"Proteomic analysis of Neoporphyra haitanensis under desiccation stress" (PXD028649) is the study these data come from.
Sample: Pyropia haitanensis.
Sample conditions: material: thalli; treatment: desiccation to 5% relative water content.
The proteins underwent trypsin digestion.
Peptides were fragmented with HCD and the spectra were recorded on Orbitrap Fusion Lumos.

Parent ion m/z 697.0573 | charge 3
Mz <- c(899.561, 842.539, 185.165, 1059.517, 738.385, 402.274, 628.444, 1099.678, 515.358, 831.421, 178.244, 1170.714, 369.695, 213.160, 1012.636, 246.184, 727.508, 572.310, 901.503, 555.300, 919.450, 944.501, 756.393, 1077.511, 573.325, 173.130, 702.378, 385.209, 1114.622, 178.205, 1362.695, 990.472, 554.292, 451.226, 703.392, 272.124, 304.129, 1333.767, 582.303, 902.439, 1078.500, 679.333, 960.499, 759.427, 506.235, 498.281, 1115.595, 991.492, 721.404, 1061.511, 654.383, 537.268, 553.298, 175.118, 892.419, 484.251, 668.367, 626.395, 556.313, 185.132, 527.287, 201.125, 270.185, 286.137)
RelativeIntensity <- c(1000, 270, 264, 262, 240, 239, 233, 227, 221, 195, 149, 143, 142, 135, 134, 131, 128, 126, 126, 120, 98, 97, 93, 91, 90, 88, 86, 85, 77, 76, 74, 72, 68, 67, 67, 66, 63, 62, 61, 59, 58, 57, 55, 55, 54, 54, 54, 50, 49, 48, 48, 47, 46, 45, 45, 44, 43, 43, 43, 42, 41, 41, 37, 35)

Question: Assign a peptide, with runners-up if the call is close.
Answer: VLGTSNPSYASIGDVIIGVVK, 99%

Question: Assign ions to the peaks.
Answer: 173.130 y3(2+), 185.165 a2, 201.125 SI internal, 213.160 b2, 246.184 y2, 270.185 b3, 272.124 GDV internal, 385.209 IGDV internal, 402.274 y4, 515.358 y5, 554.292 b6-H2O, 572.310 b6, 628.444 y6, 727.508 y7, 738.385 b8-H2O, 756.393 b8, 759.427 y15(2+), 842.539 y8, 899.561 y9, 901.503 y18-H2O(2+), 902.439 b9-NH3, 919.450 b9, 990.472 b10, 1012.636 y10, 1059.517 b11-H2O, 1077.511 b11, 1099.678 y11, 1170.714 y12, 1333.767 y13